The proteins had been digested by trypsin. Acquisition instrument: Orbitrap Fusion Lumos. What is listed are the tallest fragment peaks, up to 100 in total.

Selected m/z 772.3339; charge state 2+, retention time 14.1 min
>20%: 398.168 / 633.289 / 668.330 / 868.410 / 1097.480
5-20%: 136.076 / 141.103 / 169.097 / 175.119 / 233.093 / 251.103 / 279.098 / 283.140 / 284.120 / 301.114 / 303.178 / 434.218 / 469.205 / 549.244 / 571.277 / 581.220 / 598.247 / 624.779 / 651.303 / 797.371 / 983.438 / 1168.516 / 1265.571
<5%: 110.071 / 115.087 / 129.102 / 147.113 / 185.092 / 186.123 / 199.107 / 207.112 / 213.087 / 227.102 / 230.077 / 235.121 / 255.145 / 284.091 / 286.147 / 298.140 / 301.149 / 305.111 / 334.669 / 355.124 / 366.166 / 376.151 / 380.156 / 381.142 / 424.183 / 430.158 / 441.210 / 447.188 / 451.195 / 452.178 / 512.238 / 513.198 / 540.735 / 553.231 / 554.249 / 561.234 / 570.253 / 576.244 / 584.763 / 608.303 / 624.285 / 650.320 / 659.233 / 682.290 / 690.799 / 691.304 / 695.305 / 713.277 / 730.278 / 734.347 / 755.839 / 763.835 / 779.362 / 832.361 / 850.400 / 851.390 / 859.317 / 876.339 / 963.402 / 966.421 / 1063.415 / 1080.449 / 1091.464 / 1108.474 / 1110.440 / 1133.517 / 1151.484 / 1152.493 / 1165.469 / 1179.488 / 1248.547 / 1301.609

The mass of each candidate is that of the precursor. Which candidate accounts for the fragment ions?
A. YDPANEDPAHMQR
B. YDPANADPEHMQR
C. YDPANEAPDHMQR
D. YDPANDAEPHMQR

Answer: D (YDPANDAEPHMQR).

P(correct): 99%
Peak annotations:
imm. H: 110.071
imm. Y: 136.076
int(PA-CO): 141.103
int(PA): 169.097
y1: 175.119
int(DP-CO): 185.092
int(EP-CO): 199.107
int(DP): 213.087
int(EP): 227.102
int(ND): 230.077
int(PH): 235.121
a2: 251.103
b2: 279.098
int(PAN): 283.140
int(AEP): 298.140
int(AND): 301.114
y2: 303.178
b3: 376.151
int(DPAN): 398.168
int(NDAE): 430.158
y3: 434.218
b4: 447.188
int(PANDA): 469.205
y9-NH3 2+: 540.735
y9 2+: 549.244
y4-NH3: 554.249
b5: 561.234
y4: 571.277
y10-NH3 2+: 576.244
y10 2+: 584.763
int(PANDAE): 598.247
y11-H2O 2+: 624.285
y11-NH3 2+: 624.779
y11 2+: 633.289
y5-NH3: 651.303
b6-NH3: 659.233
y5: 668.330
y12-NH3 2+: 682.290
y12 2+: 690.799
y12 2+ iso1: 691.304
y6-H2O: 779.362
y6: 797.371
y7-H2O: 850.400
y7-NH3: 851.390
b8-NH3: 859.317
y7: 868.410
b8: 876.339
y8: 983.438
y9-NH3: 1080.449
y9: 1097.480
b10: 1110.440
y10-NH3: 1151.484
y10-NH3 iso1: 1152.493
y10: 1168.516
y11-NH3: 1248.547
y11: 1265.571